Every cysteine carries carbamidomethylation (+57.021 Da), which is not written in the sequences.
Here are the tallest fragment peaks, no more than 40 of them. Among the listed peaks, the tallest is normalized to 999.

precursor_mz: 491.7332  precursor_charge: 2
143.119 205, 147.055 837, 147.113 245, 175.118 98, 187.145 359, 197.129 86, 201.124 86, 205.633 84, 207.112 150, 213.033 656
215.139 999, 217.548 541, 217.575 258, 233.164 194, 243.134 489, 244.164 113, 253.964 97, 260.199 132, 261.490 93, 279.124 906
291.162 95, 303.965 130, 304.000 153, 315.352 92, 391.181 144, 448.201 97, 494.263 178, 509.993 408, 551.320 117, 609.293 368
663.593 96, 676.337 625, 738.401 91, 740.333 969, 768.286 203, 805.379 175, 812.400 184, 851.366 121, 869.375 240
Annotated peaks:
147.113	y1 +K
260.199	y2 +L
494.263	y4 +SM[Oxidation]
609.293	y5 +D
740.333	y6 +M
869.375	y7 +E
243.134	b2 +LE
676.337	y6-CH4SO
805.379	y7-CH4SO
851.366	y7-H2O
215.139	a2
Peptide: LEMDSM[Oxidation]LK
Probability correct: 0.99
Competing matches: n/a
Mods: oxidation on M6 | Theoretical neutral mass: 981.4511 Da | Precursor error: +0.8 ppm | Source protein: Crb2 (crb2a, Q1A5L2) | Protein positions: 1451-1458 | Organism: Danio rerio | Order taken from the database: S5-M6

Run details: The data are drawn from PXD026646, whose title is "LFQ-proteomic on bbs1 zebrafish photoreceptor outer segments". The analysed material came from Danio rerio. Sample conditions: material: photoreceptor outer segments (retina); genotype: bbs1 knockout; time: adult, 5 months; extract: sucrose gradient enriched outer segments. Digestion enzyme: trypsin. Instrument: Q Exactive HF, HCD.